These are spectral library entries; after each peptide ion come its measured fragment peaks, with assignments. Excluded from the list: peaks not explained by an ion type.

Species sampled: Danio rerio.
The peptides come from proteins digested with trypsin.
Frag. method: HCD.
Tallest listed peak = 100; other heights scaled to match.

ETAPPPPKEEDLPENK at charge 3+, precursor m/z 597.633
(167.118 10) <internal PP-28>
(169.098 13) <internal AP>
(195.113 16) <internal PP>
(203.103 12) <a2>
(213.088 39) <b2-18>
(226.156 5) <internal PK>
(227.103 7) <internal PE>
(231.098 11) <b2>
(244.130 12) <y4(2+)>
(261.156 32) <y2>
(284.125 17) <b3-18>
(323.208 4) <internal PPK>
(341.146 6) <internal PEN>
(381.177 7) <b4-18>
(469.242 4) <y4-18>
(470.226 7) <y4-17>
(487.252 46) <y4>
(497.257 36) <y13(3+)>
(551.275 4) <y9(2+)>
(599.802 22) <y10(2+)>
(639.325 4) <y11-18(2+)>
(639.820 7) <y11-17(2+)>
(648.329 100) <y11(2+)>
(688.346 6) <y12-17(2+)>
(696.322 12) <internal PPKEED>
(696.856 78) <y12(2+)>
(712.356 4) <internal PKEEDL>
(715.363 6) <y6>
(745.381 31) <y13(2+)>
(844.406 5) <y7>
(973.450 8) <y8>
(1101.545 4) <y9>
(1198.597 23) <y10>
(1295.651 24) <y11>
(1392.705 12) <y12>
How sure: 0.99

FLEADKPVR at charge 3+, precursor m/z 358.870
(120.081 100) <immonium F>
(158.093 1) <y1-17>
(169.134 2) <internal PV-28>
(175.119 14) <y1>
(186.124 3) <y3(2+)>
(197.129 2) <internal PV>
(215.140 10) <internal LE-28>
(233.165 17) <a2>
(241.658 2) <y4-17(2+)>
(243.135 7) <internal LE>
(244.129 4) <internal DK>
(250.172 4) <y4(2+)>
(261.160 3) <b2>
(274.188 2) <y2>
(307.685 3) <y5(2+)>
(334.199 1) <y6-18(2+)>
(343.204 9) <y6(2+)>
(353.231 1) <y3-18>
(354.214 2) <y3-17>
(371.241 36) <y3>
(398.720 18) <y7-18(2+)>
(407.725 8) <y7(2+)>
(464.267 6) <y8(2+)>
(499.336 15) <y4>
(614.364 10) <y5>
(685.401 13) <y6>
(814.443 6) <y7>
How sure: 0.99

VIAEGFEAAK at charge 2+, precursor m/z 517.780
(120.081 14) <immonium F>
(129.103 12) <y1-18>
(130.087 5) <y1-17>
(147.113 11) <y1>
(157.134 4) <internal IA-28>
(173.092 4) <internal AE-28>
(177.103 3) <internal GF-28>
(185.129 4) <internal IA>
(185.165 100) <a2>
(201.087 7) <internal AE>
(205.098 4) <internal GF>
(213.160 31) <b2>
(218.150 6) <y2>
(258.109 5) <internal AEG>
(277.119 2) <internal FE>
(284.198 3) <b3>
(289.188 16) <y3>
(334.140 6) <internal EGF>
(348.156 3) <internal FEA>
(400.219 2) <y4-18>
(405.177 6) <internal AEGF>
(418.230 7) <y4>
(463.183 2) <internal EGFE>
(565.299 3) <y5>
(622.321 24) <y6>
(733.353 4) <y7-18>
(751.364 17) <y7>
(822.401 87) <y8>
(935.485 10) <y9>
How sure: 0.99